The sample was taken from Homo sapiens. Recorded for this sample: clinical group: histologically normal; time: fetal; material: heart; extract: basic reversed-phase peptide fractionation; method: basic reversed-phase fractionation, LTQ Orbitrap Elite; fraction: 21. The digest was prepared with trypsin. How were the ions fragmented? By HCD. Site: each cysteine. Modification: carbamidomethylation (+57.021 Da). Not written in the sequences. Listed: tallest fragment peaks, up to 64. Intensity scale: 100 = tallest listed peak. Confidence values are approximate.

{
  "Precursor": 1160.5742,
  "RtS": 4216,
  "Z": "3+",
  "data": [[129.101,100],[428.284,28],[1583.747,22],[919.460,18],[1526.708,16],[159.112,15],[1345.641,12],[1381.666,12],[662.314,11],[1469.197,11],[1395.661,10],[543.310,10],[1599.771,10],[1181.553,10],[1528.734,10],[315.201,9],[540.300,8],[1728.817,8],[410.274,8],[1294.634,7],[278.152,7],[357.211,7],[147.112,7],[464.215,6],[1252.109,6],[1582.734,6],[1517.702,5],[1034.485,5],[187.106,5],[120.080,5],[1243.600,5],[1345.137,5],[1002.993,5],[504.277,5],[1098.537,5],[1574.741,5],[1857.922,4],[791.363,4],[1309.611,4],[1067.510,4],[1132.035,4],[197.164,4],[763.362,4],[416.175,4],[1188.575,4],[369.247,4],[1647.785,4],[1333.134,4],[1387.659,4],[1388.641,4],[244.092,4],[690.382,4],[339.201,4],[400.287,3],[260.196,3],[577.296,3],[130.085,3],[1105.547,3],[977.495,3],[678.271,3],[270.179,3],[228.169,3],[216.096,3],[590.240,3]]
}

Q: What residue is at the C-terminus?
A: Lysine, i.e. K.

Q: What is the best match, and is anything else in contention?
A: {"SVKIDFTADQIEEFKEAFSLFDRTPTGEMK": 0.99}

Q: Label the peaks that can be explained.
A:
- imm F, 120.08
- y1-H2O+, 129.10
- y1-NH3+, 130.09
- y1+, 147.11
- a2+, 159.11
- b2+, 187.11
- internal DQ-CO, 216.10
- internal VK, 228.17
- internal DQ, 244.09
- y2+, 278.15
- b3+, 315.20
- internal KID, 357.21
- a4+, 400.29
- b4-H2O+, 410.27
- internal TADQ, 416.18
- b4+, 428.28
- y4+, 464.22
- internal KIDF, 504.28
- b5+, 543.31
- y6+, 662.31
- b6+, 690.38
- y7+, 763.36
- y8+, 919.46
- b9+, 977.50
- y9+, 1034.49
- y28+++, 1098.54
- b10+, 1105.55
- y10+, 1181.55
- y21-NH3++, 1243.60
- y21++, 1252.11
- y11+, 1294.63
- y22++, 1309.61
- y23++, 1345.14
- y23++ isotope, 1345.64
- y12+, 1381.67
- y24++, 1395.66
- y25++, 1469.20
- y26-H2O++, 1517.70
- y26++, 1526.71
- y13+, 1528.73
- y27-NH3++, 1574.74
- y14-NH3+, 1582.73
- y14+, 1599.77
- y15+, 1728.82